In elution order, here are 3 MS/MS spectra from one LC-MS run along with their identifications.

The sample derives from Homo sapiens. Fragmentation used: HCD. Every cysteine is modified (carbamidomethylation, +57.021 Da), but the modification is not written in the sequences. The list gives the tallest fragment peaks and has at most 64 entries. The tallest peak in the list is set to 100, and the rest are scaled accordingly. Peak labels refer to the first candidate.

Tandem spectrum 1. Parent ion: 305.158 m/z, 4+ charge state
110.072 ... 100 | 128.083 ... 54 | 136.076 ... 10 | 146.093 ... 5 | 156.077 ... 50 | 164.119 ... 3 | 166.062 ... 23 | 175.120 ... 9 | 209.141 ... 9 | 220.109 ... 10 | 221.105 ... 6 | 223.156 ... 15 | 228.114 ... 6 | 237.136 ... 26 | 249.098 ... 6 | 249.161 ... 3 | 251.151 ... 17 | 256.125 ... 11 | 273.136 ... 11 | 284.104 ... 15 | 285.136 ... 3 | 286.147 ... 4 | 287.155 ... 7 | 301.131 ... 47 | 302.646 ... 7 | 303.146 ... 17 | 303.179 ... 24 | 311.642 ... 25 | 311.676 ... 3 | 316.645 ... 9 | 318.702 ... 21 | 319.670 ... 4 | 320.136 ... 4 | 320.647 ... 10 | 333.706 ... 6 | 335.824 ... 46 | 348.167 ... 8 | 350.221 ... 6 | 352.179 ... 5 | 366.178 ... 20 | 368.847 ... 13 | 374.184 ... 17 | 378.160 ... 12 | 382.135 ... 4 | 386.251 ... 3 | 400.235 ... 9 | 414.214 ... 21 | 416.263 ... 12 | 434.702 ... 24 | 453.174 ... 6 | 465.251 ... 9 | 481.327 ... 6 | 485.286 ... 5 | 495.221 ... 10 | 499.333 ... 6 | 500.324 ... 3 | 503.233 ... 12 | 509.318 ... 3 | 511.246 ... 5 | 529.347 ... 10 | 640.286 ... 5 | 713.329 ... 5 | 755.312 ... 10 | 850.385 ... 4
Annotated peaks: 156.077: y1, 303.146: y2, 374.184: y3, 511.246: y4, 256.125: y4(2+), 640.286: y5, 320.647: y5(2+), 755.312: y6, 378.160: y6(2+), 434.702: y7(2+), 503.233: y8(2+), 335.824: y8(3+), 368.847: y9(3+), 350.221: b3, 285.136: y2-18, 311.642: y5-18(2+), 850.385: y7-18, 209.141: internal VH-28, 223.156: internal HL-28, 237.136: internal VH, 251.151: internal HL, 366.178: internal HLD, 382.135: internal DEH, 453.174: internal DEHA, 465.251: internal VHLD, 495.221: internal HLDE, 110.072: Imm-H
Proposed sequence: LVHLDEHAFH
Confidence in the match: 0.99
Mods: none
Monoisotopic mass: 1216.5989 Da
Intensity explained: 55%
Bonds covered: 9 of 9
Order taken from the database: none

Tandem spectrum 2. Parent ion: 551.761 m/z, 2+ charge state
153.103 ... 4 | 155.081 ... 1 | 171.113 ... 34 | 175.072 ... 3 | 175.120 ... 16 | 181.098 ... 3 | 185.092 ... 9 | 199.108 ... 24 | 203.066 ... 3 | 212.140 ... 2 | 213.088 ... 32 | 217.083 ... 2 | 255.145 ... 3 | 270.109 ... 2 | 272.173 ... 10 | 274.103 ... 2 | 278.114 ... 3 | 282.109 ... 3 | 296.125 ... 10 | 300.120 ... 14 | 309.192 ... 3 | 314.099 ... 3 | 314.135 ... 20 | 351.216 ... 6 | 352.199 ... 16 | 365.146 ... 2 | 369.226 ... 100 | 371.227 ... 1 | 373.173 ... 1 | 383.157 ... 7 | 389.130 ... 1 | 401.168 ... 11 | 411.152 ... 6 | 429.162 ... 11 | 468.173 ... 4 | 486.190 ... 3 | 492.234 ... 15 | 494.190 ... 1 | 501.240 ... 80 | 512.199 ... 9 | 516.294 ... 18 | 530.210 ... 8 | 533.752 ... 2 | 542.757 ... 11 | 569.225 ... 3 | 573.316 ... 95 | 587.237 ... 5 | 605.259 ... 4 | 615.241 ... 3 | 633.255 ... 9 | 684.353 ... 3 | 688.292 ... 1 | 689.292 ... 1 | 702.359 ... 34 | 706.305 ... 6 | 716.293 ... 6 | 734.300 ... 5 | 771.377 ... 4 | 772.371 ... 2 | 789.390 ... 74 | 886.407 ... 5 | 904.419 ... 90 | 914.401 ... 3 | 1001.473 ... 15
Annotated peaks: 175.120: y1, 272.173: y2, 369.226: y3, 516.294: y4, 573.316: y5, 702.359: y6, 789.390: y7, 904.419: y8, 1001.473: y9, 501.240: y9(2+), 199.108: b2, 314.135: b3, 401.168: b4, 530.210: b5, 587.237: b6, 734.300: b7, 255.145: y2-17, 351.216: y3-18, 352.199: y3-17, 684.353: y6-18, 771.377: y7-18, 772.371: y7-17, 886.407: y8-18, 492.234: y9-18(2+), 181.098: b2-18, 296.125: b3-18, 383.157: b4-18, 512.199: b5-18, 569.225: b6-18, 716.293: b7-18, 171.113: a2, 373.173: a4, 706.305: a7, 542.757: p-18(2+), 175.072: internal DS-28, 185.092: internal PD-28, 203.066: internal DS, 213.088: internal PD, 217.083: internal SE, 274.103: internal SEG, 282.109: internal PDS-18, 300.120: internal PDS, 389.130: internal DSEG, 429.162: internal PDSE, 633.255: internal PDSEGF
Proposed sequence: TPDSEGFPPR
Confidence in the match: 0.99
Mods: none
Monoisotopic mass: 1101.5091 Da
Intensity explained: 95%
Bonds covered: 9 of 9
Order taken from the database: none

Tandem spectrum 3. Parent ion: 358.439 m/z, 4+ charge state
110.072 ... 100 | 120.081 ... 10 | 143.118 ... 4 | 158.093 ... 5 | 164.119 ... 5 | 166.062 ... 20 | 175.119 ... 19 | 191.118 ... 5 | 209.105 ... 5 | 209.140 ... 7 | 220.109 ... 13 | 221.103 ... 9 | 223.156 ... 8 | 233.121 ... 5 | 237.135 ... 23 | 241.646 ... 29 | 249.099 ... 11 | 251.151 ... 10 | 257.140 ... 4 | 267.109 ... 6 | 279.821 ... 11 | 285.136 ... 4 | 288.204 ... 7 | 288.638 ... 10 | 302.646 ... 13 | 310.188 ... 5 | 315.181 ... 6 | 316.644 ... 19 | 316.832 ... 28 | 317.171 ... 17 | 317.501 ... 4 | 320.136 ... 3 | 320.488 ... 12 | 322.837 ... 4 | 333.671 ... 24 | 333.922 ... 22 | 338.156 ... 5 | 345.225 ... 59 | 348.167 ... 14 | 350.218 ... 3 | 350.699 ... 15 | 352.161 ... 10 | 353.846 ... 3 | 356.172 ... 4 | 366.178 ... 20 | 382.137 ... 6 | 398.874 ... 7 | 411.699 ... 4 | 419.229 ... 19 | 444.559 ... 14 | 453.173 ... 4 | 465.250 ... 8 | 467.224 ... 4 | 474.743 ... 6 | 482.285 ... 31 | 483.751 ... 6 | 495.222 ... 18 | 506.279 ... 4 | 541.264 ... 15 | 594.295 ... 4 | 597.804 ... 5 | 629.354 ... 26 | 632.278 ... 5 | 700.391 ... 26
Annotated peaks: 175.119: y1, 288.204: y2, 345.225: y3, 482.285: y4, 241.646: y4(2+), 629.354: y5, 315.181: y5(2+), 700.391: y6, 350.699: y6(2+), 419.229: y7(2+), 279.821: y7(3+), 483.751: y8(2+), 322.837: y8(3+), 541.264: y9(2+), 597.804: y10(2+), 398.874: y10(3+), 444.559: y11(3+), 333.671: y11(4+), 237.135: b2, 350.218: b3, 465.250: b4, 594.295: b5, 366.178: b6(2+), 158.093: y1-17, 474.743: y8-18(2+), 209.140: a2, 209.105: internal HA, 223.156: internal HL-28, 249.099: internal EH-18, 251.151: internal HL, 257.140: internal FH-28, 267.109: internal EH, 285.136: internal FH, 356.172: internal HAF, 382.137: internal DEH, 453.173: internal DEHA, 495.222: internal HLDE, 110.072: Imm-H, 120.081: Imm-F, 333.922: y11(4+)+i
Proposed sequence: VHLDEHAFHGLR
Confidence in the match: 0.99
Mods: none
Monoisotopic mass: 1429.7215 Da
Intensity explained: 73%
Bonds covered: 11 of 11
Order taken from the database: none